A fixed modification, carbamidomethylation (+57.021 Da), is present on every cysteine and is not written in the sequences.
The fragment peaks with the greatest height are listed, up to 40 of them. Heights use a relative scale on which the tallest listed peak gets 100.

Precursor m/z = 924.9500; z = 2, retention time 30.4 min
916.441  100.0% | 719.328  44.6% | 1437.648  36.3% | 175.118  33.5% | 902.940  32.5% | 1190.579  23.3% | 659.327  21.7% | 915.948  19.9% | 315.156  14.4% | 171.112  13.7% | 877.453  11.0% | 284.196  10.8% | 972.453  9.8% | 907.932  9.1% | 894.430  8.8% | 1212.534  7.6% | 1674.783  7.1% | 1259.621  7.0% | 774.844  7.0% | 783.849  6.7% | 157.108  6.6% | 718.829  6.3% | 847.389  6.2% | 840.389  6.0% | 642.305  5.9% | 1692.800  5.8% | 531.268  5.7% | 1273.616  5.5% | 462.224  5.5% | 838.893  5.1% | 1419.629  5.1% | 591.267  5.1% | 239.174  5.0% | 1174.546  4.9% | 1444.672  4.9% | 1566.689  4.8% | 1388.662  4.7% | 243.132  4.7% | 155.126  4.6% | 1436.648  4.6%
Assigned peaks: 916.441 p-NH3^2; 175.118 y(1); 1190.579 y(11); 659.327 b(6); 915.948 p-H2O^2; 877.453 y(8); 972.453 b(9); 1674.783 b(16); 157.108 y(1)-H2O; 642.305 b(6)-NH3; 1692.800 y(16); 531.268 b(5); 1273.616 b(12); 1174.546 b(11); 1444.672 b(14)
Call: RMTAAQPSETTVGNMVR (confident, 99%)
Formula: C74H129N25O26S2
Explained intensity: 50%
Cleavages seen: 8 of 16
Species: Homo sapiens
Observed mass: 1847.885 Da

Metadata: Source organism: Homo sapiens. Sample details: strain: HEK293; material: cells; extract: total proteome; method: SILAC labelling; fraction: 09. Protease for the digest: trypsin. Acquired with HCD fragmentation.